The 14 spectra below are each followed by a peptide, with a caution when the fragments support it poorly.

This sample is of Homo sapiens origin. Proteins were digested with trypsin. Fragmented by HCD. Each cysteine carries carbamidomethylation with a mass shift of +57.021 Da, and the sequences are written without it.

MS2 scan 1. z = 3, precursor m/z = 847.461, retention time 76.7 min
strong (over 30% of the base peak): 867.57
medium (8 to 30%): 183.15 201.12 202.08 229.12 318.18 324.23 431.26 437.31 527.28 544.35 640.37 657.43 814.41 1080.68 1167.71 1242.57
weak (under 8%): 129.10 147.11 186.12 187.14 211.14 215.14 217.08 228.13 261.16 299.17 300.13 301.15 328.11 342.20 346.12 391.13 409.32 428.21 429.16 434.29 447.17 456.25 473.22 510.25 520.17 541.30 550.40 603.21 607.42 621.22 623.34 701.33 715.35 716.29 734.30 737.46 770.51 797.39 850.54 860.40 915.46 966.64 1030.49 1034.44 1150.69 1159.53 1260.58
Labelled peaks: 147.11 [y1 +K], 261.16 [y2 +N], 318.18 [y3 +G], 431.26 [y4 +L], 544.35 [y5 +I], 657.43 [y6 +L], 770.51 [y7 +I], 867.57 [y8 +P], 434.29 [y8 2+], 966.64 [y9 +V], 1080.68 [y10 +N], 1167.71 [y11 +S], 814.41 [b7], 915.46 [b8 +T], 1030.49 [b9 +D], 1159.53 [b10 +E], 1260.58 [b11 +T], 129.10 [y1-H2O], 301.15 [y3-NH3], 850.54 [y8-NH3], 1150.69 [y11-NH3], 797.39 [b7-NH3], 1242.57 [b11-H2O], 183.15 [internal-PI-CO], 187.14 [internal-TI-CO], 201.12 [internal-IS], 202.08 [internal-SN], 211.14 [internal-PI], 215.14 [internal-TI], 217.08 [internal-TD], 228.13 [internal-LN], 299.17 [internal-LNA], 324.23 [internal-PIL], 328.11 [internal-TDE-H2O], 346.12 [internal-TDE], 428.21 [internal-ELNA], 437.31 [internal-PILI], 447.17 [internal-TDET], 550.40 [internal-PILIL], 607.42 [internal-PILILG]
ID: [Carbamyl]-VELNALMTDETISNVPILILGNK
Reliability: 98%
Modifications: carbamylation on the N-terminus | Elemental formula: C111H190N28O37S | Matched intensity: 78% | Source protein: Small COPII coat GTPase SAR1A (SAR1A, Q9NR31) | Position in protein: 113-135 | Taxon: Homo sapiens

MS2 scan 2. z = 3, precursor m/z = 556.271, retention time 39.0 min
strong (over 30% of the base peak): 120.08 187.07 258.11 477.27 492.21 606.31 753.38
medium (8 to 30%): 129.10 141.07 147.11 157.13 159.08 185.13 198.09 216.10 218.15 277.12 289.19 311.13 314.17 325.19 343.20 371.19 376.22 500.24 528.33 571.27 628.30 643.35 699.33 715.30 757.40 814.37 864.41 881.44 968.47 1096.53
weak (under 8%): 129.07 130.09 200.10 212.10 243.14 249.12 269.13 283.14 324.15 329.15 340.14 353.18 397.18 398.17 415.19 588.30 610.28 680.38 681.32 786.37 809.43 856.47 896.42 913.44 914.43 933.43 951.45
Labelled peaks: 147.11 [y1 +K], 218.15 [y2 +A], 289.19 [y3 +A], 376.22 [y4 +S], 477.27 [y5 +T], 606.31 [y6 +E], 753.38 [y7 +F], 881.44 [y8 +Q], 968.47 [y9 +S], 1096.53 [y11 +GA], 187.07 [b2 +AD], 258.11 [b3 +A], 371.19 [b4 +L], 500.24 [b5 +Q[Deamidated]], 571.27 [b6 +A], 628.30 [b7 +G], 699.33 [b8 +A], 786.37 [b9 +S], 914.43 [b10 +Q], 129.10 [y1-H2O], 130.09 [y1-NH3], 588.30 [y6-H2O], 864.41 [y8-NH3], 951.45 [y9-NH3], 353.18 [b4-H2O], 610.28 [b7-H2O], 681.32 [b8-H2O], 159.08 [a2], 343.20 [a4], 129.07 [internal-AG], 157.13 [internal-AL-CO], 185.13 [internal-AL], 198.09 [internal-SQ-H2O], 200.10 [internal-AGA], 216.10 [internal-SQ], 243.14 [internal-LQ[Deamidated]], 249.12 [internal-FE-CO], 277.12 [internal-FE], 314.17 [internal-ALQ[Deamidated]], 329.15 [internal-Q[Deamidated]AGA], 120.08 [immonium F]
ID: ADALQ[Deamidated]AGASQFETSAAK
Reliability: 99%
Modifications: deamidation on Q5 | Elemental formula: C70H111N19O28 | Matched intensity: 75%

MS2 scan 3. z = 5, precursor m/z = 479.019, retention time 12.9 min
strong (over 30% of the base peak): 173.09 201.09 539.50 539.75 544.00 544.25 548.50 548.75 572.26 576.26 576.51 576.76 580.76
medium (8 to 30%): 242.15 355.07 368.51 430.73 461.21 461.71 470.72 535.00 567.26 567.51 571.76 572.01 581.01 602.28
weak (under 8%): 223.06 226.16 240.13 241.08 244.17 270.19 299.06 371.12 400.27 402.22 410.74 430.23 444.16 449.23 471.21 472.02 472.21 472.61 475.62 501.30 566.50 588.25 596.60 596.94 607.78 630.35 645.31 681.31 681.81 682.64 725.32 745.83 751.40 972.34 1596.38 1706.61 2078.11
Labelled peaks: 244.17 [y2 +PK], 501.30 [y4 +EK], 630.35 [y5 +E], 368.51 [y9 3+], 681.31 [y11 2+ +EE], 745.83 [y12 2+ +E], 602.28 [y15 3+ +GEK], 201.09 [b2 +AE], 226.16 [y2-H2O], 242.15 [y4-H2O 2+], 607.78 [y10-H2O 2+], 173.09 [a2], 475.62 [parent-NH3 5+], 681.81 [y11 2+ 13C]
ID: AEEEKGEKEEEN[Deamidated]KDDEEKPK
Reliability: 90%
Modifications: deamidation on N12 | Elemental formula: C97H155N25O45 | Matched intensity: 14% | Source protein: Putative heat shock protein HSP 90-beta 2 (HSP90AB2P, Q58FF8) | Position in protein: 152-171 | Taxon: Homo sapiens

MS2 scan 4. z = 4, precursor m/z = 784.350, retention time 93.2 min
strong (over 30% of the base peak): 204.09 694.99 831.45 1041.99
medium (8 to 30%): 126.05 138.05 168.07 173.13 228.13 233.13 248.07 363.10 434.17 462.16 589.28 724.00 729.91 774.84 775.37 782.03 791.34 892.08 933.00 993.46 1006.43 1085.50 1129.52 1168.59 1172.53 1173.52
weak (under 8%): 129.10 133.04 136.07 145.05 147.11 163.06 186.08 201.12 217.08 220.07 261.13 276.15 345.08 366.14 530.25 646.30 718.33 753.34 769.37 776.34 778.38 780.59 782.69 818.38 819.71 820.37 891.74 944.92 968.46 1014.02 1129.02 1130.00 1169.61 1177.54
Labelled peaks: 530.25 [y4], 818.38 [y6 +CK], 589.28 [y9 2+ +PYV], 944.92 [y15 2+], 993.46 [y16 2+ +P], 1041.99 [y17 2+ +P], 694.99 [y17 3+], 1085.50 [y18 2+ +S], 724.00 [y18 3+], 1129.02 [y19 2+ +S], 1172.53 [y20 2+ +S], 782.03 [y20 3+], 819.71 [y21 3+ +L], 891.74 [y23 3+ +SE], 248.07 [b2 +CS], 363.10 [b3 +D], 462.16 [b4 +V], 791.34 [b7 +SEL], 345.08 [b3-H2O], 133.04 [a1], 220.07 [a2], 434.17 [a4], 136.07 [immonium Y], 1129.52 [y19 2+ 13C]
ID: CSDVSELSSSPPGPYHQEPYVCKPEER
Reliability: 99%
Modifications: only the fixed ones | Elemental formula: C133H200N36O48S2 | Matched intensity: 41% | Source protein: 5'-AMP-activated protein kinase subunit beta-1 (PRKAB1, Q9Y478) | Position in protein: 173-199 | Taxon: Homo sapiens

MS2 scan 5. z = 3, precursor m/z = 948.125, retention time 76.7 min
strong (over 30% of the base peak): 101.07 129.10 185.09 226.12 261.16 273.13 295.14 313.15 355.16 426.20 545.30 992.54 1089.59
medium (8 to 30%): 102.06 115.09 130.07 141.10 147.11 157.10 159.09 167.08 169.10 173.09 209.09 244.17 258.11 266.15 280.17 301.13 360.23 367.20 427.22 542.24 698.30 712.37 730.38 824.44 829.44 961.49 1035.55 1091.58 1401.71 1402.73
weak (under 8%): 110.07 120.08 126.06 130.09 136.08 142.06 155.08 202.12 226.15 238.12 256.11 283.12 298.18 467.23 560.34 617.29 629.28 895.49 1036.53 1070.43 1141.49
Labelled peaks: 147.11 [y1 +K], 261.16 [y2 +N], 360.23 [y3 +V], 560.34 [y5 +SL], 824.44 [y7 +TY], 895.49 [y8 +A], 992.54 [y9 +P], 1089.59 [y10 +P], 545.30 [y10 2+], 301.13 [b2 +NW], 129.10 [y1-H2O], 130.09 [y1-NH3], 283.12 [b2-H2O], 273.13 [a2], 266.15 [internal-PPA], 280.17 [internal-PSL-H2O], 295.14 [internal-SPQ-H2O], 298.18 [internal-PSL], 313.15 [internal-SPQ], 355.16 [internal-PQE], 367.20 [internal-PPAT], 426.20 [internal-PQEA], 427.22 [internal-PSLE], 542.24 [internal-PSLED], 617.29 [internal-PPATYS], 629.28 [internal-PSLEDS], 101.07 [immonium Q], 102.06 [immonium E], 136.08 [immonium Y], 159.09 [immonium W]
ID: NWPSLEDSSPQEAPSQPPATYSLVNK
Reliability: 90%
Modifications: none | Elemental formula: C125H188N32O44 | Matched intensity: 61% | Source protein: SLP adapter and CSK-interacting membrane protein (SCIMP, Q6UWF3) | Position in protein: 87-112 | Taxon: Homo sapiens

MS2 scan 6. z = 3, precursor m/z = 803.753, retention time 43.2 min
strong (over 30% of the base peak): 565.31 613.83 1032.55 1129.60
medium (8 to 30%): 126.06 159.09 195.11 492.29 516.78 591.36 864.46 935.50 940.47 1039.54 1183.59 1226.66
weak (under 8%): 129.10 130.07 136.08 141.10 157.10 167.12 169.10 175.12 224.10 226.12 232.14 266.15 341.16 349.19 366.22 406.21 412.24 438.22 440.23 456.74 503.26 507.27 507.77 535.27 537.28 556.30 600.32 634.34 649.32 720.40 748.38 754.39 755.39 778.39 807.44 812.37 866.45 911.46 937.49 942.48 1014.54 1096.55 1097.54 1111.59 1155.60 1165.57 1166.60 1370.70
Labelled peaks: 175.12 [y1 +R], 232.14 [y2 +G], 492.29 [y4 +FI], 591.36 [y5 +V], 720.40 [y6 +E], 807.44 [y7 +S], 864.46 [y8 +G], 935.50 [y9 +A], 1032.55 [y10 +P], 516.78 [y10 2+], 1129.60 [y11 +P], 565.31 [y11 2+], 1226.66 [y12 +P], 613.83 [y12 2+], 1370.70 [y14 +GS], 349.19 [b3 +KYG], 406.21 [b4 +G], 503.26 [b5 +P], 600.32 [b6 +P], 754.39 [b8 +PG], 940.47 [b9 +W], 1039.54 [b10 +V], 1096.55 [b11 +G], 1183.59 [b12 +S], 1014.54 [y10-H2O], 507.77 [y10-H2O 2+], 1111.59 [y11-H2O], 556.30 [y11-H2O 2+], 1165.57 [b12-H2O], 1155.60 [a12], 129.10 [internal-VG-CO], 141.10 [internal-PA-CO], 157.10 [internal-VG], 167.12 [internal-PP-CO], 169.10 [internal-PA], 195.11 [internal-PP], 226.12 [internal-PAG], 266.15 [internal-PPA], 341.16 [internal-PGW], 438.22 [internal-PPGW], 440.23 [internal-PGWV], 535.27 [internal-PPPGW], 537.28 [internal-PPGWV], 634.34 [internal-PPPGWV], 136.08 [immonium Y], 159.09 [immonium W]
ID: KYGGPPPGWVGSPPPAGSEVFIGR
Reliability: 99%
Modifications: none | Elemental formula: C113H165N29O30 | Matched intensity: 90% | Source protein: Dead end protein homolog 1 (DND1, Q8IYX4) | Position in protein: 41-64 | Taxon: Homo sapiens

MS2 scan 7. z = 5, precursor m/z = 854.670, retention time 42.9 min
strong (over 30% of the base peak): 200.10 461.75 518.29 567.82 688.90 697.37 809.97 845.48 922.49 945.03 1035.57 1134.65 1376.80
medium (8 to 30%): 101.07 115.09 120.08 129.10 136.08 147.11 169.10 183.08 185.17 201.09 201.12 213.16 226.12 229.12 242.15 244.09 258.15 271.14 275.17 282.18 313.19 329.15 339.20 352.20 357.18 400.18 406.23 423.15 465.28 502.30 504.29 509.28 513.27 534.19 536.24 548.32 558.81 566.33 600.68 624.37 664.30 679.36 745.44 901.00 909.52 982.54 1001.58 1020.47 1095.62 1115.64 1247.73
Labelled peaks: 147.11 [y1 +K], 275.17 [y2 +Q], 502.30 [y4 +NL], 845.48 [y7 +TEL], 982.54 [y8 +H], 1095.62 [y9 +L], 548.32 [y9 2+], 1376.80 [y12 +PAI], 688.90 [y12 2+], 745.44 [y13 2+ +L], 809.97 [y14 2+ +E], 909.52 [y16 2+ +QA], 945.03 [y17 2+ +A], 1001.58 [y18 2+ +L], 352.20 [b3 +TIH], 465.28 [b4 +L], 566.33 [b5 +T], 697.37 [b6 +M], 922.49 [b8 +PQ], 461.75 [b8 2+], 1035.57 [b9 +L], 518.29 [b9 2+], 1134.65 [b10 +V], 567.82 [b10 2+], 1247.73 [b11 +L], 624.37 [b11 2+], 129.10 [y1-H2O], 258.15 [y2-NH3], 901.00 [y16-NH3 2+], 679.36 [b6-H2O], 509.28 [b9-H2O 2+], 558.81 [b10-H2O 2+], 169.10 [internal-PA], 183.08 [internal-AE-H2O], 185.17 [internal-LV-CO], 200.10 [internal-AQ], 201.09 [internal-AE], 201.12 [internal-DL-CO], 213.16 [internal-LV], 226.12 [internal-PQ], 229.12 [internal-DL], 242.15 [internal-QL], 244.09 [internal-QD], 271.14 [internal-AQA], 282.18 [internal-LPA], 313.19 [internal-LAQ], 329.15 [internal-QAE], 339.20 [internal-PQL], 357.18 [internal-DLQ], 400.18 [internal-AQAE], 423.15 [internal-GSYD], 101.07 [immonium Q], 136.08 [immonium Y]
ID: TIHLTMPQLVLQGSYDLQDLLAQAELPAILHTELNLQK via the M+1 peak
Reliability: 80%
Alternatives: TIHLTMPQLVLQGSYDLQ[Deamidated]DLLAQAELPAILHTELNLQK (confidence 5%); TIHLTMPQLVLQ[Deamidated]GSYDLQDLLAQAELPAILHTELNLQK (confidence 5%)
Source protein: Angiotensinogen (AGT, P01019) | Position in protein: 367-404 | Taxon: Homo sapiens

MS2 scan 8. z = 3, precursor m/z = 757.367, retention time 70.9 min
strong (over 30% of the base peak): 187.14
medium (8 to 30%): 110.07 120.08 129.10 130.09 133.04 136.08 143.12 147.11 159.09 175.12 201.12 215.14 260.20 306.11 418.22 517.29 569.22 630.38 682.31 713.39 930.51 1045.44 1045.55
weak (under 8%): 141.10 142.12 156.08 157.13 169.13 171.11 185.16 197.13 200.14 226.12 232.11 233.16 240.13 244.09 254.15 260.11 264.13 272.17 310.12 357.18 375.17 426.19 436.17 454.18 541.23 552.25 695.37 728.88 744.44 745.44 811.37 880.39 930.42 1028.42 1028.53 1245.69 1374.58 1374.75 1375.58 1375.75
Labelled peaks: 175.12 [y1 +R], 418.22 [y3 +GW], 517.29 [y4 +V], 215.14 [b2 +TI], 375.17 [b3 +C], 197.13 [b2-H2O], 187.14 [a2], 310.12 [internal-GDH], 357.18 [internal-ENI], 110.07 [immonium H], 133.04 [immonium C(cam)], 159.09 [immonium W]
ID: TICVGDHIESIN[Deamidated]GENIVGWR
Reliability: 75%
Alternatives: TICVGDHIESINGEN[Deamidated]IVGWR (confidence 10%)
Source protein: PDZ domain-containing protein GIPC2 (GIPC2, Q8TF65) | Position in protein: 155-174 | Taxon: Homo sapiens

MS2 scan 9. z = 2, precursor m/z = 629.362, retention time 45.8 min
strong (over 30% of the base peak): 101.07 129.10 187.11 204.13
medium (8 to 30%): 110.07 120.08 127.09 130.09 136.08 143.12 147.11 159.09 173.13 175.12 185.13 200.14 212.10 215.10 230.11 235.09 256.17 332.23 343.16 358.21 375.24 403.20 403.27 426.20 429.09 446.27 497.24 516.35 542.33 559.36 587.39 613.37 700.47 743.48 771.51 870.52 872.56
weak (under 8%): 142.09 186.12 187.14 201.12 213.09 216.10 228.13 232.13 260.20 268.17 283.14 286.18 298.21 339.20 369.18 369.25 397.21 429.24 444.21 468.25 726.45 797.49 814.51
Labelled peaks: 147.11 [y1 +K], 204.13 [y2 +G], 375.24 [y3 +K[Carbamyl]], 446.27 [y4 +A], 559.36 [y5 +L], 743.48 [y7 +LA], 814.51 [y8 +A], 215.10 [b2 +DV], 343.16 [b3 +Q], 444.21 [b4 +T], 129.10 [y1-H2O], 130.09 [y1-NH3], 186.12 [y2-H2O], 358.21 [y3-NH3], 429.24 [y4-NH3], 542.33 [y5-NH3], 613.37 [y6-NH3], 726.45 [y7-NH3], 797.49 [y8-NH3], 426.20 [b4-H2O], 497.24 [b5-H2O], 187.11 [a2], 256.17 [internal-ALA], 268.17 [internal-TAL-H2O], 286.18 [internal-TAL], 298.21 [internal-LAL], 369.25 [internal-ALAL], 101.07 [immonium Q]
ID: DVQTALALAK[Carbamyl]GK
Reliability: 60%
Alternatives: [Carbamyl]-DVQTALALAKGK (confidence 35%)
Source protein: 3-hydroxyacyl-CoA dehydrogenase type-2 (HSD17B10, Q99714) | Position in protein: 70-81 | Taxon: Homo sapiens

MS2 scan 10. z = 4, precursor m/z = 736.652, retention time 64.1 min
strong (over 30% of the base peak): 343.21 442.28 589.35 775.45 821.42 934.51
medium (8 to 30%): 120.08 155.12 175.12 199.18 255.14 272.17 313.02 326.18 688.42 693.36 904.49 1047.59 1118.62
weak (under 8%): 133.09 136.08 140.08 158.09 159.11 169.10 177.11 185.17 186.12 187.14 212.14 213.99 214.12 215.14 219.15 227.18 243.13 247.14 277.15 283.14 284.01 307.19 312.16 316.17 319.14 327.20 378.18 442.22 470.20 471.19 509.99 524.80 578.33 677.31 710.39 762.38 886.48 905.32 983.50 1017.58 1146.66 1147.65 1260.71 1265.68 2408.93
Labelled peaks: 175.12 [y1 +R], 272.17 [y2 +P], 343.21 [y3 +A], 442.28 [y4 +V], 589.35 [y5 +F], 688.42 [y6 +V], 775.45 [y7 +S], 904.49 [y8 +E], 1017.58 [y9 +L], 1118.62 [y10 +T], 1265.68 [y11 +F], 158.09 [y1-NH3], 255.14 [y2-NH3], 326.18 [y3-NH3], 886.48 [y8-H2O], 169.10 [internal-AP], 186.12 [internal-VN-CO], 187.14 [internal-TL-CO], 199.18 [internal-IL-CO], 214.12 [internal-VN], 215.14 [internal-TL], 219.15 [internal-VF-CO], 227.18 [internal-IL], 243.13 [internal-LE], 247.14 [internal-VF], 277.15 [internal-IY], 319.14 [internal-GNF], 327.20 [internal-LVN], 120.08 [immonium F], 136.08 [immonium Y]
ID: [Acetyl]-IIYFDQILVNVGNFFTLESVFVAPR
Reliability: 90%
Modifications: acetylation on the N-terminus | Elemental formula: C142H211N31O37 | Matched intensity: 65% | Source protein: Cerebellin-4 (CBLN4, Q9NTU7) | Position in protein: 92-116 | Taxon: Homo sapiens

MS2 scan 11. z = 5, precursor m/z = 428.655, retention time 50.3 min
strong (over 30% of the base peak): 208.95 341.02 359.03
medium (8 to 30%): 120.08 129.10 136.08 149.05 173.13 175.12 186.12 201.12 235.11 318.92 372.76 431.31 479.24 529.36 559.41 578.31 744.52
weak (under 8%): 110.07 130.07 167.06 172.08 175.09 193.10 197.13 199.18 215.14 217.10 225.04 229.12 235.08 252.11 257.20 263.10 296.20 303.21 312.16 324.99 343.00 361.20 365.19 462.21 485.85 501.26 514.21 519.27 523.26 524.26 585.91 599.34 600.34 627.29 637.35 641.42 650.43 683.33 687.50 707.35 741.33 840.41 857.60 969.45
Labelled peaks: 175.12 [y1 +R], 303.21 [y2 +K], 431.31 [y3 +K], 559.41 [y4 +K], 687.50 [y5 +K], 744.52 [y6 +G], 372.76 [y6 2+], 857.60 [y7 +L], 485.85 [y8 2+ +L], 529.36 [y9 2+ +S], 585.91 [y10 2+ +L], 650.43 [y11 2+ +E], 263.10 [b2 +DF], 514.21 [b4 +NH], 627.29 [b5 +I], 741.33 [b6 +N], 840.41 [b7 +V], 969.45 [b8 +E], 641.42 [y11-H2O 2+], 235.11 [a2], 365.19 [internal-NHI], 479.24 [internal-NHIN], 110.07 [immonium H], 120.08 [immonium F]
ID: DFNHINVELSLLGKKKKR
Reliability: 99%
Modifications: none | Elemental formula: C96H163N29O26 | Matched intensity: 34% | Source protein: Large ribosomal subunit protein uL6 (RPL9, P32969) | Position in protein: 37-54 | Taxon: Homo sapiens

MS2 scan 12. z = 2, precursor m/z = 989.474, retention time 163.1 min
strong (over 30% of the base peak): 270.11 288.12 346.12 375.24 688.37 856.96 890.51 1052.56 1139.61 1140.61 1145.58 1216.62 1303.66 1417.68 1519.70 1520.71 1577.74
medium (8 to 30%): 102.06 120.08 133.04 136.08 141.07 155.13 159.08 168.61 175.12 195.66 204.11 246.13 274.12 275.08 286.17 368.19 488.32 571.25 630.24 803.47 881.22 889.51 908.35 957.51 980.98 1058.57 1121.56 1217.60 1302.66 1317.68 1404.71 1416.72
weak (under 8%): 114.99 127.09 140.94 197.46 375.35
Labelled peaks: 175.12 [y1 +R], 375.24 [y3 +SI], 488.32 [y4 +L], 889.51 [y8], 1052.56 [y9 +Y], 1139.61 [y10 +S], 1302.66 [y11 +Y], 1416.72 [y12 +N], 159.08 [b2 +GT], 288.12 [b3 +E], 141.07 [b2-H2O], 270.11 [b3-H2O], 908.35 [b8-NH3], 102.06 [immonium E], 133.04 [immonium C(cam)], 136.08 [immonium Y], 890.51 [y8 13C], 1140.61 [y10 13C], 1303.66 [y11 13C]
ID: GTEICNYSYSSNILSIR via the M+1 peak
Reliability: 80%
Alternatives: GTEICN[Deamidated]YSYSSNILSIR (confidence 10%)
Source protein: WD repeat domain phosphoinositide-interacting protein 1 (WIPI1, Q5MNZ9) | Position in protein: 91-107 | Taxon: Homo sapiens

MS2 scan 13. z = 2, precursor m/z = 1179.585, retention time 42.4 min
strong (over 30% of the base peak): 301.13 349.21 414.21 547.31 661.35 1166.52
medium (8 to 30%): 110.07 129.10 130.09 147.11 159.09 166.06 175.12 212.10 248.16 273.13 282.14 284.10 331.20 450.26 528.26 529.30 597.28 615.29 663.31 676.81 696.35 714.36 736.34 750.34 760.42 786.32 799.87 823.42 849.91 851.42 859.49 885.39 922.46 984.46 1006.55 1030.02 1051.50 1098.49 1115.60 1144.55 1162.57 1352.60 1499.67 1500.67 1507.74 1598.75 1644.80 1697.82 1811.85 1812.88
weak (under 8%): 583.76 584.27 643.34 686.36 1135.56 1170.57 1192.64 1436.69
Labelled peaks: 147.11 [y1 +K], 248.16 [y2 +T], 349.21 [y3 +T], 450.26 [y4 +T], 547.31 [y5 +P], 661.35 [y6 +N], 760.42 [y7 +V], 859.49 [y8 +V], 1006.55 [y9 +F], 1192.64 [y10 +W], 1436.69 [y12 +ED], 1507.74 [y13 +A], 1644.80 [y14 +H], 301.13 [b2 +YH], 414.21 [b3 +I], 528.26 [b4 +N], 615.29 [b5 +S], 714.36 [b6 +V], 851.42 [b7 +H], 922.46 [b8 +A], 1051.50 [b9 +E], 1166.52 [b10 +D], 583.76 [b10 2+], 1352.60 [b11 +W], 676.81 [b11 2+], 1499.67 [b12 +F], 750.34 [b12 2+], 1598.75 [b13 +V], 799.87 [b13 2+], 1697.82 [b14 +V], 1811.85 [b15 +N], 129.10 [y1-H2O], 130.09 [y1-NH3], 331.20 [y3-H2O], 529.30 [y5-H2O], 643.34 [y6-H2O], 1812.88 [y16-H2O], 597.28 [b5-H2O], 696.35 [b6-H2O], 273.13 [a2], 686.36 [a6], 823.42 [a7], 1170.57 [parent-H2O 2+], 212.10 [internal-NP], 110.07 [immonium H], 159.09 [immonium W], 584.27 [b10 2+ 13C], 1500.67 [b12 13C]
ID: YHINSVHAEDWFVVNPTTTK
Reliability: 99%
Modifications: none | Elemental formula: C108H156N28O32 | Matched intensity: 81% | Source protein: Zinc finger protein 512 (ZNF512, Q96ME7) | Position in protein: 457-476 | Taxon: Homo sapiens

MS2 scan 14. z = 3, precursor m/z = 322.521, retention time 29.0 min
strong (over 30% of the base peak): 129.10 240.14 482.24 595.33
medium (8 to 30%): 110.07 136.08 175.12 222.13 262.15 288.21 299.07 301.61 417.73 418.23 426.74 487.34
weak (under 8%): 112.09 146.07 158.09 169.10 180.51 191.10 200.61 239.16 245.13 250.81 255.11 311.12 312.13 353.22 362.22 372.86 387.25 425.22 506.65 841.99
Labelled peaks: 175.12 [y1 +R], 262.15 [y2 +S], 425.22 [y3 +Y], 482.24 [y4 +G], 595.33 [y5 +L], 362.22 [y6 2+ +K], 426.74 [y7 2+ +E], 158.09 [y1-NH3], 245.13 [y2-NH3], 417.73 [y7-H2O 2+], 353.22 [b3-H2O], 112.09 [immonium R-NH3], 136.08 [immonium Y]
ID: LEKLGYSR
Reliability: 99%
Modifications: none | Elemental formula: C43H72N12O13 | Matched intensity: 50% | Source protein: Speriolin-like protein (SPATC1L, Q9H0A9) | Position in protein: 261-268 | Taxon: Homo sapiens